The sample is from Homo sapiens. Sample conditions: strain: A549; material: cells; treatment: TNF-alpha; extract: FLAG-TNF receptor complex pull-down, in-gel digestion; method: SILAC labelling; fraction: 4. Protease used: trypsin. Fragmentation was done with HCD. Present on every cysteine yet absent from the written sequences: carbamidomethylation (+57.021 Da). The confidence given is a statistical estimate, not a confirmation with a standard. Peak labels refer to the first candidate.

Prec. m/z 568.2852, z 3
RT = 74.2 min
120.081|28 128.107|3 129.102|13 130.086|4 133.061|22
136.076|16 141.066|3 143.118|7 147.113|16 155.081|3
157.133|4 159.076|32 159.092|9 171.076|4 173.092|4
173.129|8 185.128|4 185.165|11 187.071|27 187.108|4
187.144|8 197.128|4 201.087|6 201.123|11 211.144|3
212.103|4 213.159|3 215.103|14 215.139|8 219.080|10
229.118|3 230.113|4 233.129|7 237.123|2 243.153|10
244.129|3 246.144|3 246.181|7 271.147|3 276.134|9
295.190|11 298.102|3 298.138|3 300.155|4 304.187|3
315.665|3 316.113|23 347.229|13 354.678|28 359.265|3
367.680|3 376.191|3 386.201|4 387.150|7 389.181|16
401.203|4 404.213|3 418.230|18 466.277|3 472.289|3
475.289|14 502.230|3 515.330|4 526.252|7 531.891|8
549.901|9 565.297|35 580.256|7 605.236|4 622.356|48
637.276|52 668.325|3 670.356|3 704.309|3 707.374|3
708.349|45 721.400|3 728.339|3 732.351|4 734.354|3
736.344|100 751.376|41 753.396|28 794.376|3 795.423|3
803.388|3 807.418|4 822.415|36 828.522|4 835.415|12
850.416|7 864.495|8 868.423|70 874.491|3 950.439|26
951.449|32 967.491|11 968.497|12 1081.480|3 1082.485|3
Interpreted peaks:
| m/z | ion |
|---|---|
| 147.113 | y1 |
| 246.181 | y2 |
| 347.229 | y3 |
| 475.289 | y4 |
| 622.356 | y5 |
| 753.396 | y6 |
| 868.423 | y7 |
| 967.491 | y8 |
| 708.349 | y12 2+ |
| 580.256 | b4 |
| 637.276 | b5 |
| 736.344 | b6 |
| 835.415 | b7 |
| 950.439 | b8 |
| 1081.480 | b9 |
| 129.102 | y1-H2O |
| 130.086 | y1-NH3 |
| 850.416 | y7-H2O |
| 807.418 | a7 |
| 159.076 | int EG-CO |
| 173.129 | int TV-CO |
| 187.071 | int EG |
| 187.108 | int VD-CO |
| 201.123 | int TV |
| 212.103 | int QT-H2O |
| 215.103 | int VD |
| 230.113 | int QT |
| 276.134 | int FQ |
| 120.081 | imm. F |
| 136.076 | imm. Y |
| 968.497 | y8 M+1 |
| 1082.485 | b9 M+1 |
Sequence: MRYEGVVDMFQTVK
Conf.: 99%
Chemical formula: C75H119N19O22S2
Calculated monoisotopic mass: 1701.8218 Da
Precursor error: +7.0 ppm
Bonds covered: 11 of 13
Order not fixed by the main ion series: M1-R2, Y3-E4